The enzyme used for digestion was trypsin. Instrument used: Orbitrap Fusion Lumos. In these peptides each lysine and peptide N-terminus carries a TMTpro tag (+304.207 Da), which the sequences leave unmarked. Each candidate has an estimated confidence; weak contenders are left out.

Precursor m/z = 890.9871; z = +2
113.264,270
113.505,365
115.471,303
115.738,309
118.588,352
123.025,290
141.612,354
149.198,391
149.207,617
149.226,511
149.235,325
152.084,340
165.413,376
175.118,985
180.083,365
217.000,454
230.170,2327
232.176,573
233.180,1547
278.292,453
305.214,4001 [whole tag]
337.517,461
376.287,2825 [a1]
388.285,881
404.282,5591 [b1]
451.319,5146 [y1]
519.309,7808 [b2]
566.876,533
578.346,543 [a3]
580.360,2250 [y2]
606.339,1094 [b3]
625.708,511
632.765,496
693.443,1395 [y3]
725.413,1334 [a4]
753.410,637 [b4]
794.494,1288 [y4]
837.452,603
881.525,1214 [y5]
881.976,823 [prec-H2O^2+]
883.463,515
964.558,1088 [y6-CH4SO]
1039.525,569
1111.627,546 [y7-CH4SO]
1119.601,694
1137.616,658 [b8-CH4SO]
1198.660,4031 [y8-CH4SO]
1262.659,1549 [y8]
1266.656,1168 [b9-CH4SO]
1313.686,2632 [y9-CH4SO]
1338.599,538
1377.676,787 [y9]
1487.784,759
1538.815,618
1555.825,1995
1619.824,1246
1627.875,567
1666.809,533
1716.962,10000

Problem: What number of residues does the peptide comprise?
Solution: The peptide is 10 residues long.

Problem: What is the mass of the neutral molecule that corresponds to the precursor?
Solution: With 1.00728 as the proton mass, (m/z − 1.00728) × 2 = 1779.960 Da.

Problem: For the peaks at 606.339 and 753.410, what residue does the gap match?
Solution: Measured gap 147.071 versus residue mass 147.068: a match to phenylalanine (F).

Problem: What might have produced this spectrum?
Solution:
1. VN[Deamidated]SFM[Oxidation]STLEK [confident, 99%]

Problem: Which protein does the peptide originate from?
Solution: Apolipoprotein A-IV (Apoa4, P06728), residues 351 to 360.